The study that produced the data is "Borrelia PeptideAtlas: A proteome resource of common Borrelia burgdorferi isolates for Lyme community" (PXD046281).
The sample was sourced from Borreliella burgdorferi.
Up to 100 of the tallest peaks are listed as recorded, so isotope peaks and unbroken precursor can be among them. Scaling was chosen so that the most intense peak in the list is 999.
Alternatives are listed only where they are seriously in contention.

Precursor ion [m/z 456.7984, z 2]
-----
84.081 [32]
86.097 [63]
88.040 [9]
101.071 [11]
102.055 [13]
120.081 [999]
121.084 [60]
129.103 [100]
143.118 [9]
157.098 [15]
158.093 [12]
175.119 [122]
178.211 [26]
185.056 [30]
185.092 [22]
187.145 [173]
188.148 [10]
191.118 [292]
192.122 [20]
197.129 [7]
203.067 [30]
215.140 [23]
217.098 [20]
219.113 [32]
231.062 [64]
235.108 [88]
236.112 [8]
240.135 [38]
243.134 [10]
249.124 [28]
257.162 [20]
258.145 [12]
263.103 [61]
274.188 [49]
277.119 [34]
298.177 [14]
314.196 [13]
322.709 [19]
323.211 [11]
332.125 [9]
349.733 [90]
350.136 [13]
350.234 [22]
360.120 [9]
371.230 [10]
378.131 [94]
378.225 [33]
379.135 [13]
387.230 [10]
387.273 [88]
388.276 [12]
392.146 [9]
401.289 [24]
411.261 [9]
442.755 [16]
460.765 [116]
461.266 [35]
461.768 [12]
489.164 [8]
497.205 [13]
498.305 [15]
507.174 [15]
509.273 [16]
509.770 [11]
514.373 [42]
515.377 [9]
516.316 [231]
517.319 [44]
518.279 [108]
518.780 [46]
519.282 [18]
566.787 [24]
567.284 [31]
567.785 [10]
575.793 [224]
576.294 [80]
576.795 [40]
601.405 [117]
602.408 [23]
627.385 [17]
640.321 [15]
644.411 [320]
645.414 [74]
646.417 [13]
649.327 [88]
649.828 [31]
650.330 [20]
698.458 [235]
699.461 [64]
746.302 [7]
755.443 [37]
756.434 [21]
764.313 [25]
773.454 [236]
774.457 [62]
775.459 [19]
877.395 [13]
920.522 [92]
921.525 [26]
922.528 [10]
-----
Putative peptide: [Acetyl]-LIKELVR, probability 0.99
Molecular formula: C42H77N11O11
Calculated mass: 911.5804 Da
Precursor neutral mass: 911.582 Da
Residues whose order the peaks leave open: L1-I2
Fragment matches:
84.081 → Imm-K-NH3
86.097 → Imm-L/I
102.055 → Imm-E
158.093 → y1-NH3
175.119 → y1
257.162 → y2-NH3
274.188 → y2
314.196 → y5-NH3 2+
322.709 → y5 2+
323.211 → y5 2+ isotope
387.273 → y3
388.276 → y3 isotope
498.305 → y4-H2O
516.316 → y4
517.319 → y4 isotope
627.385 → y5-NH3
644.411 → y5
645.414 → y5 isotope
646.417 → y5 2nd isotope